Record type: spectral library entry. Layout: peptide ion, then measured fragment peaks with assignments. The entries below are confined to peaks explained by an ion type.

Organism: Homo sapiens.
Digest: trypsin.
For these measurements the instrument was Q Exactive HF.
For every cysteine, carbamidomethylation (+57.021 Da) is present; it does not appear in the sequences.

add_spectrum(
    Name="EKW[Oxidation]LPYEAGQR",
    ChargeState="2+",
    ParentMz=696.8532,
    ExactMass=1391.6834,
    peakList=[(136.076, 103, "Y immonium"), (175.120, 353, "y1+"), (240.135, 263, "b2-H2O+"), (360.201, 77, "y3+"), (431.240, 92, "y4+"), (442.210, 92, "b3-H2O+"), (460.221, 111, "b3+"), (555.297, 135, "b4-H2O+"), (820.399, 999, "y7+"), (933.486, 240, "y8+"), (1117.545, 85, "y9-H2O+"), (1135.559, 272, "y9+")]
)
Estimated confidence: very likely, 90%